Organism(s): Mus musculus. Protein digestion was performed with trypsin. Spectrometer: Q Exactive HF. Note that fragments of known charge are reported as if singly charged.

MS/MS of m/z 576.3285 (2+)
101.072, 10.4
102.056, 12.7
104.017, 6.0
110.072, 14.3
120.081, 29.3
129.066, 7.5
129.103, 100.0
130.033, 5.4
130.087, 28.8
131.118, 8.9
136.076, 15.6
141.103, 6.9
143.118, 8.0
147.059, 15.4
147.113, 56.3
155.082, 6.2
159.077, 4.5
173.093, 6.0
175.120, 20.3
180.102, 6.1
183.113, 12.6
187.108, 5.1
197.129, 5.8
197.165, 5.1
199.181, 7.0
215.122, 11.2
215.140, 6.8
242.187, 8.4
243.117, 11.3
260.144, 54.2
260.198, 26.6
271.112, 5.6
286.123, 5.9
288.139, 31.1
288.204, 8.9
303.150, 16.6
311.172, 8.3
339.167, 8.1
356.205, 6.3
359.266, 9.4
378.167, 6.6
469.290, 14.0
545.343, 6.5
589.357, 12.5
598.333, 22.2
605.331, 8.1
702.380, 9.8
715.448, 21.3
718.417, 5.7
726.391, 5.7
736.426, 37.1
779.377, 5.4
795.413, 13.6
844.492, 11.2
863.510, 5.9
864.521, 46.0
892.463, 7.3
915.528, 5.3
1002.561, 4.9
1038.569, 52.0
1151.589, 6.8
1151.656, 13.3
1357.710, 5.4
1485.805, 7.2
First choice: IC[Propionamide]KFTEVLK, fairly confident
Modified residues: propionamide on C2 | Chemical formula: C53H90N12O14S | Monoisotopic mass: 1150.6420 Da | Share of listed intensity explained: 58% | Bonds covered: 7 of 8 | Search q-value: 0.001 | Neutral mass: 1150.642 Da | Order taken from the database: T5-E6
Assigned peaks:
imm(E): 102.056
imm(F): 120.081
y1-H2O+: 129.103
y1-NH3+: 130.087
y1+: 147.113
y2-H2O+: 242.187
a2+: 260.144
y2+: 260.198
b2+: 288.139
internal-C[Propionamide]K: 303.150
y3+: 359.266
internal-FTE: 378.167
y5+: 589.357
y6-H2O+: 718.417
y6+: 736.426
y7+: 864.521
b7+: 892.463
y8+: 1038.569
prec+: 1151.656